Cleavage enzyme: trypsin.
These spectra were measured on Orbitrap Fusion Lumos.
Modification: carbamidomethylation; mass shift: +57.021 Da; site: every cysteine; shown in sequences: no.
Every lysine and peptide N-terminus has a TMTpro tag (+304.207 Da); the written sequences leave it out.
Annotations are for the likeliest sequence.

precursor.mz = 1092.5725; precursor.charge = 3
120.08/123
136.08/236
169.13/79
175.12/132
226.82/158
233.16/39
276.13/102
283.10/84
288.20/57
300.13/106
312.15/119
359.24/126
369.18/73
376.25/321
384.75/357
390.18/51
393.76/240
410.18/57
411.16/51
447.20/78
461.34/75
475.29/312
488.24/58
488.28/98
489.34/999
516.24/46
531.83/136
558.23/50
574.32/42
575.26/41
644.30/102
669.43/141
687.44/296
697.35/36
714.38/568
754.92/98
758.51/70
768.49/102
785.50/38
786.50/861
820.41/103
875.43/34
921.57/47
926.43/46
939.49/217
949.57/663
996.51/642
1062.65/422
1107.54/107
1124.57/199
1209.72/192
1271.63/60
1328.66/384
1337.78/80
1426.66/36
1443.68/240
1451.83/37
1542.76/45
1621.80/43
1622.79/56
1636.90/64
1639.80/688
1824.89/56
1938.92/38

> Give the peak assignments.
489.34 [b2+], 786.50 [b5+], 1639.80 [y15+], 949.57 [b6+], 996.51 [y9+], 714.38 [y6+], 1062.65 [b7+], 1328.66 [y12+], 376.25 [b1+], 687.44 [b4+], 1443.68 [y13+], 136.08 [imm(Y)], 939.49 [y8+], 1124.57 [y10+], 1209.72 [b8+], 669.43 [b4-H2O+], 175.12 [y1+], 359.24 [y3+], 120.08 [imm(F)], 312.15 [PVD internal], 300.13 [QNG internal], 820.41 [y15++], 768.49 [b5-H2O+], 276.13 [FQ internal], 644.30 [PVDGFQ internal], 488.28 [y4+], 1337.78 [b9+], 447.20 [FQNG internal], 461.34 [a2+], 369.18 [PVDG internal], 758.51 [a5+], 1636.90 [b12+], 1271.63 [y11+], 288.20 [y2+], 1622.79 [y15-NH3+], 1824.89 [y17+], 390.18 [FQN internal], 921.57 [a6+], 516.24 [PVDGF internal], 1542.76 [y14+], 1621.80 [y15-H2O+], 574.32 [PTVYL internal], 1938.92 [y18+], 1451.83 [b10+], 697.35 [y6-NH3+], 1426.66 [y13-NH3+], 875.43 [y16-H2O++]

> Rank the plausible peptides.
AIPTVYLFQNGQPVDGFQGPQPEEAIR
Confidence: 0.99
Lower-ranked matches: nothing close

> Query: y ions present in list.
y1, y2, y3, y4, y6, y8, y9, y10, y11, y12, y13, y14, y15, y17 and y18.

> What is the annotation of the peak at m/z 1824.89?
m/z 1824.89 represents y17+, namely the last 17 residues (GQPVDGFQGPQPEEAIR), charge 1+.

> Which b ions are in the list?
b1, b2, b4, b5, b6, b7, b8, b9, b10 and b12.

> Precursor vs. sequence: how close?
The calculated m/z comes out at 1092.5722, for an error of +0.3 ppm.